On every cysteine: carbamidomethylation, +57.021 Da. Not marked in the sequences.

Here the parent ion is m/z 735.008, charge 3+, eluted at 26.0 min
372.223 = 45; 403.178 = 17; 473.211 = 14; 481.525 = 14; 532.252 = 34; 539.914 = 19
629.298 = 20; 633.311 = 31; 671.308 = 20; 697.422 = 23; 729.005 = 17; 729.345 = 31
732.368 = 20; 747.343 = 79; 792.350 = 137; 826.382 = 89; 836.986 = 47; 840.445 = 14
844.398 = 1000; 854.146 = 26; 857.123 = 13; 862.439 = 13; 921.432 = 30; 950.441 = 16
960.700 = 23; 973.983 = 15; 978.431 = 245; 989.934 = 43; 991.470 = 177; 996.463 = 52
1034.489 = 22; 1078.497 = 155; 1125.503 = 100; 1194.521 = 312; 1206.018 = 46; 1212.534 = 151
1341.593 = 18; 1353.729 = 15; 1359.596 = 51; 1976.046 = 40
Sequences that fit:
1. APYPEAYWFSFPNTCPQK [0.99]
Modifications: only the fixed ones
Molecular formula: C105H139N23O28S
Monoisotopic mass: 2201.9881 Da
Intensity explained: 84%
Backbone bonds with an ion: 10 of 17
Source protein: Uncharacterized protein (P43SY_010798, A0AAD5LQD8)
Peaks accounted for: 372.22 is y3 | 532.25 is y4 | 633.31 is y5 | 747.34 is y6 | 844.40 is y7 | 991.47 is y8 | 1078.50 is y9 | 629.30 is b6 | 792.35 is b7 | 978.43 is b8 | 1125.50 is b9 | 1212.53 is b10 | 1359.60 is b11 | 729.35 is y6-H2O | 826.38 is y7-H2O | 1194.52 is b10-H2O | 1341.59 is b11-H2O | 950.44 is a8 | 729.01 is prec-H2O^3+

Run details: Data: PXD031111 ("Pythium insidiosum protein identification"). The sample analysed here came from Pythium sp. PV So7. Conditions of this sample: strain: Pi-S; material: cell-free culture filtrate; medium: Sabouraud dextrose broth; time: 7 days; treatment: 37 °C (body temperature). Protease for the digest: trypsin. Which instrument? Bruker Daltonics micrOTOF series.